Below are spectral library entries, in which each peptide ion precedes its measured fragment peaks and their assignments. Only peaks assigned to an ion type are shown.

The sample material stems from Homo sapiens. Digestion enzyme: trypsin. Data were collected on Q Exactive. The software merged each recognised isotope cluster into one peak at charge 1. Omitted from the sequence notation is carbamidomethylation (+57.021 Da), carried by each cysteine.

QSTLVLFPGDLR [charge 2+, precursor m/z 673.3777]
101.071   89 [a1]
120.081   88 [imm(F)]
175.119   215 [y1]
188.103   67 [a2]
198.087   106 [b2-H2O]
215.138   68 [int(TL)]
216.097   148 [b2]
288.202   844 [y2]
299.134   166 [b3-H2O]
317.146   68 [b3]
412.218   128 [b4-H2O]
413.203   157 [b4-NH3]
512.271   88 [b5-NH3]
540.274   149 [y5-NH3]
557.302   443 [y5]
704.369   519 [y6]
817.454   999 [y7]
916.523   547 [y8]
1029.614   151 [y9]
1130.647   232 [y10]
Estimated probability: 0.99

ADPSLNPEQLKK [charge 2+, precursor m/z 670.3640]
101.071   133 [imm(Q)]
129.102   311 [y1-H2O]
130.086   80 [y1-NH3]
147.112   140 [y1]
157.097   155 [int(PS-CO)]
159.076   92 [a2]
167.081   152 [int(PS-H2O)]
185.091   324 [int(PS)]
187.071   83 [b2]
275.207   89 [y2]
280.164   129 [int(PSL-H2O)]
298.173   90 [int(PSL)]
323.136   62 [int(NPE-H2O)]
341.145   132 [int(NPE)]
353.144   88 [b4-H2O]
355.159   161 [int(PEQ)]
412.219   189 [int(PSLN)]
468.244   106 [int(PEQL)]
516.348   63 [y4]
568.820   94 [y10-NH3²⁺]
596.340   83 [int(PEQLK)]
742.443   807 [y6]
839.463   100 [y7-NH3]
856.486   456 [y7]
969.571   299 [y8]
1056.600   397 [y9]
1153.653   999 [y10]
Estimated probability: 0.99

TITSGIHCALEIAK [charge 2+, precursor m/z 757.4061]
102.055   113 [imm(E)]
110.071   132 [imm(H)]
129.102   410 [y1-H2O]
130.086   175 [y1-NH3]
133.042   117 [imm(C(cam))]
147.112   333 [y1]
187.144   999 [a2]
197.128   182 [b2-H2O]
215.138   288 [b2]
218.149   306 [y2]
316.187   93 [b3]
331.233   88 [y3]
471.249   149 [y8²⁺]
556.296   82 [y10²⁺]
599.812   110 [y11²⁺]
941.477   431 [y8]
1054.537   140 [b10]
1183.574   338 [b11]
1299.666   412 [y12]
Estimated probability: 0.99